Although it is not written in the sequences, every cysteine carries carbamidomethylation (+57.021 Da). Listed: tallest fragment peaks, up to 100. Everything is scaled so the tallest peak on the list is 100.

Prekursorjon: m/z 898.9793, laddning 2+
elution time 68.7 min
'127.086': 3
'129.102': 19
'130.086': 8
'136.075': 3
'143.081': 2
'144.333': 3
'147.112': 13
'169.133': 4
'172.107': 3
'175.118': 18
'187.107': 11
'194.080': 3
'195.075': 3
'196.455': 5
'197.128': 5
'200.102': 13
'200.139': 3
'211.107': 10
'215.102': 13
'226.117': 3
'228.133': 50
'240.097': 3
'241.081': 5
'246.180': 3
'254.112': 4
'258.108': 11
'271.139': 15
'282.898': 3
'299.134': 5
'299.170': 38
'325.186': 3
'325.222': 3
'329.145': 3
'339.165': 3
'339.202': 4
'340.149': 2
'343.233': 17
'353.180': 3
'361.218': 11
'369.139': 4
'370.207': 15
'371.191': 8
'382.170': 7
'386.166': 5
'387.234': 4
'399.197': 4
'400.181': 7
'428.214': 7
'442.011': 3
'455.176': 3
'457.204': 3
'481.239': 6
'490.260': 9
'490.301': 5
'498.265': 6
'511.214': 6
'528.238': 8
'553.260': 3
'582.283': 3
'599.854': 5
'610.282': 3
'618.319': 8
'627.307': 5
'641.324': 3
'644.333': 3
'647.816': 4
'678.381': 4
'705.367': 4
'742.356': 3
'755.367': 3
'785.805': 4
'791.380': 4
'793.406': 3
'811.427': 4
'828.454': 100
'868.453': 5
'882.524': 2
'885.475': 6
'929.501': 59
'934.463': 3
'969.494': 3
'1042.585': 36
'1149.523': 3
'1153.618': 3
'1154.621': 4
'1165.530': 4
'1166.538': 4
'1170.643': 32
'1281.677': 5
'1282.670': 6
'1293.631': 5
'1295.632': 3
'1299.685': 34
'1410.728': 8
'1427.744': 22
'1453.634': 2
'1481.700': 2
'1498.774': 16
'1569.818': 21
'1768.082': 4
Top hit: VQAAQEQLTPLQESVR
Conf.: secure, 99%
PTMs: none
Formula: C76H129N23O27
Theoretical neutral mass: 1795.9428 Da
Precursor error: +0.7 ppm
Backbone bonds with an ion: 12 of 15
Protein: Epidermal growth factor receptor pathway substrate 15 (EPS15, A0A671VFY9)
Location: 521-536
Peak assignments: 143.08 = internal-AA; 172.11 = internal-QA-CO; 175.12 = y(1); 187.11 = internal-SV; 200.10 = internal-QA; 200.14 = a(2); 211.11 = b(2)-NH3; 228.13 = b(2); 240.10 = internal-QE-H2O; 258.11 = internal-QE; 271.14 = internal-QAA; 299.17 = b(3); 329.15 = internal-AQE; 339.20 = internal-PLQ; 353.18 = b(4)-NH3; 361.22 = y(3); 370.21 = b(4); 386.17 = internal-QEQ; 399.20 = internal-QAAQ; 400.18 = internal-AAQE; 457.20 = internal-AQEQ; 481.24 = b(5)-NH3; 490.26 = y(4); 498.27 = b(5); 610.28 = b(6)-NH3; 618.32 = y(5); 627.31 = b(6); 705.37 = y(12)-H2O²⁺; 755.37 = b(7); 811.43 = y(7)-NH3; 828.45 = y(7); 868.45 = b(8); 929.50 = y(8); 969.49 = b(9); 1042.59 = y(9); 1153.62 = y(10)-NH3; 1154.62 = y(10)-NH3 isotope; 1170.64 = y(10); 1281.68 = y(11)-H2O; 1282.67 = y(11)-H2O isotope; 1299.69 = y(11); 1410.73 = y(12)-NH3; 1427.74 = y(12); 1498.77 = y(13); 1569.82 = y(14)
Apparently also in the isolation window: DVVGMKQDEDTSFPVK (2+), giving 147.11 = y(1); 215.10 = b(2); 246.18 = y(2); 343.23 = y(3); 371.19 = b(4); 490.30 = y(4); 678.38 = y(6); 793.41 = y(7); 1165.53 = y(10); 1293.63 = y(11)

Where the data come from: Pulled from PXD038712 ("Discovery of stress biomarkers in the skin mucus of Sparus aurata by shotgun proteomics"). Sample from Sparus aurata. Sample conditions: material: skin mucus; treatment: hypoxia. Digestion of the proteins employed trypsin. Instrument for these spectra: Q Exactive.